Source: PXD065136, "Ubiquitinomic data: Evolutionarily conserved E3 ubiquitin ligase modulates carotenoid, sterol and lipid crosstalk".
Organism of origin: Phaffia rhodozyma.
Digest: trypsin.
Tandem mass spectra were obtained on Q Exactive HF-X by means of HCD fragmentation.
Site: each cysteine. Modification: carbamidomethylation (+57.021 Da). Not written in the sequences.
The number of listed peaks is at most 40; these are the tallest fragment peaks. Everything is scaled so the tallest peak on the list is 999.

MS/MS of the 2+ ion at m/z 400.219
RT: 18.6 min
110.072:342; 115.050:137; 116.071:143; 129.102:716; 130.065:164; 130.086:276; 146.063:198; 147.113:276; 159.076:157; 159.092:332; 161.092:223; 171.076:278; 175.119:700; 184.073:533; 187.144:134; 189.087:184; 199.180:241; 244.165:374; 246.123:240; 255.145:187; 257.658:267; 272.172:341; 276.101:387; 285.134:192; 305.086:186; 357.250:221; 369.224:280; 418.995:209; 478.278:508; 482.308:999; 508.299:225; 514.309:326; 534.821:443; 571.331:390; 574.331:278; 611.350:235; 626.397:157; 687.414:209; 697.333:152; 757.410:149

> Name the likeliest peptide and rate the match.
TSEPIPR (0.95)

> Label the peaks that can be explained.
482.308 y(4), 175.119 y(1), 272.172 y(2), 171.076 b(2)-H2O, 611.350 y(5), 161.092 a(2), 255.145 y(2)-NH3, 189.087 b(2)

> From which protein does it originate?
Uncharacterized protein (A0A0F7SUM1), residues 47 to 53.

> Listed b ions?
b2.

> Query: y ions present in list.
y1, y2, y4 and y5.

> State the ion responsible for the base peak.
m/z 482.308 is y(4): the last 4 residues (PIPR), charge 1+.